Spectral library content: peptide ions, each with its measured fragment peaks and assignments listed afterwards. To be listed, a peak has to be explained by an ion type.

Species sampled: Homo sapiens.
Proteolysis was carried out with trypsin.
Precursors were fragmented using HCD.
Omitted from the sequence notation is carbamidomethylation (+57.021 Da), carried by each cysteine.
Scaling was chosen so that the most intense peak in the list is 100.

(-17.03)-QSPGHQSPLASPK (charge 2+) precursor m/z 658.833
244.165	100 (y2+)
559.802	90 (y11++)
649.828	62 (p-H2O++)
699.404	41 (y7+)
490.204	40 (b5+)
827.460	37 (y8+)
618.262	37 (b6+)
331.198	37 (y3+)
482.764	36 (y9++)
705.296	31 (b7+)
1073.500	26 (b11+)
1055.490	25 (b11-H2O+)
462.209	24 (a5+)
986.470	24 (b10+)
612.373	17 (y6+)
129.102	16 (y1-H2O+)
147.113	15 (y1+)
110.072	15 (Imm-H)
226.155	14 (y2-H2O+)
915.430	14 (b9+)
402.236	10 (y4+)
550.797	10 (y11-H2O++)
810.435	10 (y8-NH3+)
809.448	7 (y8-H2O+)
507.232	7 (internal PGHQS)
687.285	6 (b7-H2O+)
590.268	6 (a6+)
1021.538	5 (y10+)
Confidence: very strong

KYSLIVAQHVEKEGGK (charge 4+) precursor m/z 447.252
129.102	100 (y1-H2O+)
110.072	52 (Imm-H)
492.281	40 (b4+)
442.234	36 (y8++)
101.071	32 (Imm-Q)
746.402	29 (y7+)
541.783	28 (y10++)
591.316	27 (y11++)
883.461	26 (y8+)
647.334	25 (y6+)
102.055	23 (Imm-E)
497.753	20 (y9-NH3++)
261.155	19 (y3+)
605.371	17 (b5+)
136.076	17 (Imm-Y)
497.258	16 (y9-H2O++)
464.286	15 (a4+)
147.113	15 (y1+)
390.198	14 (y4+)
130.086	13 (y1-NH3+)
518.292	12 (y5+)
337.161	11 (internal AQH)
629.324	11 (y6-H2O+)
292.165	10 (b2+)
Confidence: very strong